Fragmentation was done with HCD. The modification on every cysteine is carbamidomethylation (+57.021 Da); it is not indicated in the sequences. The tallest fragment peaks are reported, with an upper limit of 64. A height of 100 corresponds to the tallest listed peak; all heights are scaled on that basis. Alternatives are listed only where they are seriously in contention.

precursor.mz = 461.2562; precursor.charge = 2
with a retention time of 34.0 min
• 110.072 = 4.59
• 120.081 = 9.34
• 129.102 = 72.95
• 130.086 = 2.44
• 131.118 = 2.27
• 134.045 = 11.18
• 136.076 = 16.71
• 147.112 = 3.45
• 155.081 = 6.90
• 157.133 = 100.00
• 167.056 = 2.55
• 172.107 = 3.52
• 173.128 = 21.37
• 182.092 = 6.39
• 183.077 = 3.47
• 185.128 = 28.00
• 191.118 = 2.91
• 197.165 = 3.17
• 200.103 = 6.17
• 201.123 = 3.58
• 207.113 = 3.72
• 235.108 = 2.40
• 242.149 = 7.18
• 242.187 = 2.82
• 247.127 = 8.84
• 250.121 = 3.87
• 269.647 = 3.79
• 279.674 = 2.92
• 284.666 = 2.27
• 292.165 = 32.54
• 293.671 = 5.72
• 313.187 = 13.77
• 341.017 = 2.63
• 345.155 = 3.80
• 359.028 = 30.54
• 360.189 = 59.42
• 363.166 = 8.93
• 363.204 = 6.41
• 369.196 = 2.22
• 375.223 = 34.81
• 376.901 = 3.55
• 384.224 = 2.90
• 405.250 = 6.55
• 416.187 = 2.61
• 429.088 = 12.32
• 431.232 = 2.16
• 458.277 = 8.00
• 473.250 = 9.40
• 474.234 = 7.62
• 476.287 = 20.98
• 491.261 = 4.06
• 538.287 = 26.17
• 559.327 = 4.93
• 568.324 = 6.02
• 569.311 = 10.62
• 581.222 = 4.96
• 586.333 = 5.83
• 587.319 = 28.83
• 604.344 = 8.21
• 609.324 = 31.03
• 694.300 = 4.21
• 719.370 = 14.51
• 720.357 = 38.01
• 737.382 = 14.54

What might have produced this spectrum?
1. ALQAYKLD [0.99]

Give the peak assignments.
134.045	y1
136.076	immonium Y
157.133	a2
172.107	internal-QA-CO
185.128	b2
200.103	internal-QA
207.113	internal-AY-CO
235.108	internal-AY
242.149	internal-LQ
242.187	internal-KL
247.127	y2
269.647	y4++
292.165	internal-YK
313.187	b3
360.189	y6-H2O++
363.166	internal-QAY
363.204	internal-AYK
369.196	y6++
375.223	y3
384.224	b4
405.250	internal-YKL
476.287	internal-AYKL
491.261	internal-QAYK
538.287	y4
609.324	y5
719.370	y6-H2O
720.357	y6-NH3
737.382	y6

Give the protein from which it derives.
Serine hydroxymethyltransferase, cytosolic (SHMT1, P34896), residues 100 to 107.

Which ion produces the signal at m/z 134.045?
That's y1 at m/z 134.045, in other words the last residue (D), charge 1+.

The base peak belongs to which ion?
The ion a2 gives the peak at m/z 157.133; it corresponds to the first 2 residues (AL), charge 1+, minus CO.

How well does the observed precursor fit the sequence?
theoretical_mz=461.2556; error=+1.2 ppm.